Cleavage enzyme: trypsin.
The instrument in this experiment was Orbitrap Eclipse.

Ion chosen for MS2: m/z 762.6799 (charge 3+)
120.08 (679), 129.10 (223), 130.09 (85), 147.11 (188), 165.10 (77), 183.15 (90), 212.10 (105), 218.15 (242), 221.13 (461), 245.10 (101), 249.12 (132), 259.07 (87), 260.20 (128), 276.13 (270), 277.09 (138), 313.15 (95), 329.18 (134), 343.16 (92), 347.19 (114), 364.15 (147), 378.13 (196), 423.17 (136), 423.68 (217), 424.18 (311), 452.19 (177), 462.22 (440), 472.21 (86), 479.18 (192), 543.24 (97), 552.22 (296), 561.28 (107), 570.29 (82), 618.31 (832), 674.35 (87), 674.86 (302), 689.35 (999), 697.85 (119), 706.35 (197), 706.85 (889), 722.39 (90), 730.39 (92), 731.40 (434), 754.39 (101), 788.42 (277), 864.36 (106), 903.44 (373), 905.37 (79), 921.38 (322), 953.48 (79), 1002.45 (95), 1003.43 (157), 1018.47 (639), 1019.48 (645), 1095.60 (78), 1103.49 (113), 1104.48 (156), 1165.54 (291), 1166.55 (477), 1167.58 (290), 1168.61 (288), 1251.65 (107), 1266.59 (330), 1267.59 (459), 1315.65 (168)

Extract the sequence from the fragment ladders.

From precursor m/z 762.6799 and charge 3+, the neutral mass comes to 2285.018 Da.

Take water plus a proton (19.018) as the start and read the y series from the C-terminus:
y1 147.11: +128.09 = K
y2 218.15: +71.04 = A
y3 347.19: +129.04 = E
y4 462.22: +115.03 = D
y5 561.28: +99.06 = V
y6 618.31: +57.03 = G
y7 689.35: +71.04 = A
y8 788.42: +99.07 = V
y9 903.44: +115.02 = D
y10 1018.47: +115.03 = D
y11 1165.54: +147.07 = F
y12 1266.59: +101.05 = T
Subtracting the last y ion from MH+: 1019.44 = a gap (residues unknown)

Stepping through the b ions from the N-terminus, beginning from a proton (1.007):
b2 276.13: +275.12 = a gap that may be F + Q, or K + M(+15.99) (this step gives no order)
b3 423.17: +147.04 = M(+15.99)
b4 552.22: +129.05 = E
b 864.36: +312.14 = a gap (residues unknown)
b 921.38: +57.02 = G

Given the precursor mass, the b ion at 921.38 and the y ion at 1266.59 break bonds that are 99.06 apart: V

Partial sequence: [275.12]M[Oxidation]E[312.14]GVTFDDVAGVDEAK.

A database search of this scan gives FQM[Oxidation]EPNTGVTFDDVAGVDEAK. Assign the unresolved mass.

Gap 275.12 -> FQ (275.127)
Gap 312.14 -> PNT (312.143)
Its calculated mass is 2285.016 Da, and the precursor gives 2285.018.

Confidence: 0.99
Annotated peaks:
  147.11 y1
  218.15 y2
  347.19 y3
  462.22 y4
  561.28 y5
  618.31 y6
  689.35 y7
  788.42 y8
  903.44 y9
  1018.47 y10
  1165.54 y11
  1266.59 y12
  276.13 b2
  423.17 b3
  552.22 b4
  864.36 b7
  921.38 b8
  129.10 y1-H2O
  130.09 y1-NH3
  329.18 y3-H2O
  1002.45 b9-H2O
  1003.43 b9-NH3
  1103.49 b10-H2O
  212.10 internal PN
  221.13 internal TF-CO
  249.12 internal TF
  259.07 internal M[Oxidation]E-H2O
  277.09 internal M[Oxidation]E
  313.15 internal PNT
  343.16 internal DVAG
  364.15 internal TFD
  378.13 internal FDD
  479.18 internal TFDD
  570.29 internal PNTGVT
  120.08 imm(F)
  1019.48 y10 M+1
  1267.59 y12 M+1